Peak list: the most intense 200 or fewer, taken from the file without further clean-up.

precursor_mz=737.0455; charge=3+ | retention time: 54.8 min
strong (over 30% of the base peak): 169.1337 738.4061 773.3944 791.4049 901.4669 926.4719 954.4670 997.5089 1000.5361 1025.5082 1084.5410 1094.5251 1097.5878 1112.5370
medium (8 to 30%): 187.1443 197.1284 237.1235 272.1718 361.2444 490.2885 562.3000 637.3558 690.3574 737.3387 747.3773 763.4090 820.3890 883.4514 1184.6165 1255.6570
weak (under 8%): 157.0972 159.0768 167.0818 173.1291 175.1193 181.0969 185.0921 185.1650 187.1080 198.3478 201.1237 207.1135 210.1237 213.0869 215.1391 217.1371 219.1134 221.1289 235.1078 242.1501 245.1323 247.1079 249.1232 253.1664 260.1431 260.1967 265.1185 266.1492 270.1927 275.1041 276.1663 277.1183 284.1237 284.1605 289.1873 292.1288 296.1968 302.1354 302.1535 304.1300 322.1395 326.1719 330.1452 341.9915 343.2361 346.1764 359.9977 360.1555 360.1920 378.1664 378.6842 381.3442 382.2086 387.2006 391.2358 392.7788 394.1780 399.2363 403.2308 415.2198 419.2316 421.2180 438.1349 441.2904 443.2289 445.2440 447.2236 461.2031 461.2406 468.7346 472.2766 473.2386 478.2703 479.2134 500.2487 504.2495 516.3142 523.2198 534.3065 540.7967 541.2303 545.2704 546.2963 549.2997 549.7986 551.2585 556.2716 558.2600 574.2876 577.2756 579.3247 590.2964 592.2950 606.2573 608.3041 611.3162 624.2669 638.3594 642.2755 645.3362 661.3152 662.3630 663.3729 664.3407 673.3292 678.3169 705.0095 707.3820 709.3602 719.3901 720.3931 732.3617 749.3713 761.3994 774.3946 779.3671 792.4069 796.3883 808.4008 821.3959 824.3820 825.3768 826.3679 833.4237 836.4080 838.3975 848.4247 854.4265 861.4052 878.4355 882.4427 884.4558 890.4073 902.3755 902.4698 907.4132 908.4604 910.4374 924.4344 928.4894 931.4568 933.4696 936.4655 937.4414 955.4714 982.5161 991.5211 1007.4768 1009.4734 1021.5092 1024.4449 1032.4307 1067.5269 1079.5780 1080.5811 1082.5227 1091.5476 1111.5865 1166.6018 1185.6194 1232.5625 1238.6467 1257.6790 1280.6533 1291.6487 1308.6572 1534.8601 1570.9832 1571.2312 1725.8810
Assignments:
  157.0972 int(SP-CO)
  159.0768 int(AS)
  167.0818 int(SP-H2O)
  169.1337 int(PV-CO)
  185.0921 int(SP)
  187.1443 int(TI-CO)
  197.1284 int(PV)
  207.1135 int(YA-CO)
  215.1391 int(TI)
  221.1289 int(TF-CO)
  235.1078 int(YA)
  237.1235 int(TY-CO)
  247.1079 int(TY-H2O)
  249.1232 int(TF)
  253.1664 b2-NH3
  260.1967 y2
  265.1185 int(TY)
  266.1492 int(SPV-H2O)
  270.1927 b2
  277.1183 int(FE)
  284.1605 int(SPV)
  292.1288 int(YQ)
  304.1300 int(YAS-H2O)
  322.1395 int(YAS)
  343.2361 y3-H2O
  360.1555 int(TFE-H2O)
  360.1920 int(PVY)
  361.2444 y3
  378.1664 int(TFE)
  382.2086 b3-NH3
  387.2006 b6-H2O^2
  399.2363 b3
  447.2236 int(SPVY)
  461.2406 int(PVYT)
  468.7346 b7-H2O^2
  472.2766 y4-H2O
  479.2134 int(TFET)
  490.2885 y4
  504.2495 b8-H2O^2
  534.3065 a4
  541.2303 int(YTFE)
  545.2704 b4-NH3
  549.2997 y9^2
  562.3000 b4
  577.2756 int(REYQ)
  608.3041 int(PVYTF)
  637.3558 y5
  638.3594 y5+i
  662.3630 a5
  673.3292 b5-NH3
  690.3574 b5
  763.4090 a6
  773.3944 b6-H2O
  774.3946 b6-H2O+i
  791.4049 b6
  792.4069 b6+i
  883.4514 y7-H2O
  884.4558 y7-H2O+i
  901.4669 y7
  902.4698 y7+i
  926.4719 a7
  936.4655 b7-H2O
  937.4414 b7-NH3
  954.4670 b7
  955.4714 b7+i
  982.5161 y8-H2O
  997.5089 a8
  1000.5361 y8
  1025.5082 b8
  1079.5780 y9-H2O
  1080.5811 y9-H2O+i
  1084.5410 a9
  1094.5251 b9-H2O
  1097.5878 y9
  1112.5370 b9
  1166.6018 y10-H2O
  1184.6165 y10
  1185.6194 y10+i
  1255.6570 y11
  1308.6572 b11
What it could be:
1) IREYQTYASPVYTFETIK [0.99]
Modifications: none
Mass error: +2.0 ppm
Intensity explained: 76%
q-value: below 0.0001
Order not fixed by the main ion series: I1-R2, Y12-T13, I17-K18
Probable second peptide in the scan: LGEHNIDVLEGNEQFINAAK, 3+, precursor 737.71. Ions: y3 289.1873, y4 403.2308, y5 516.3142, b5 551.2585, b6 664.3407, b7 779.3671, b8 878.4355, b9 991.5211, y10 1091.5476

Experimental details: Material from Schistosoma mansoni was analysed. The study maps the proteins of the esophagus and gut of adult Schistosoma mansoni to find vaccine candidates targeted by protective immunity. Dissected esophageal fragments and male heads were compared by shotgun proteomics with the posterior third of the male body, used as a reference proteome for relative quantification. The sample: material: esophageal fragment; time: adult, 45 days after mouse infection. Proteins were proteolysed with trypsin.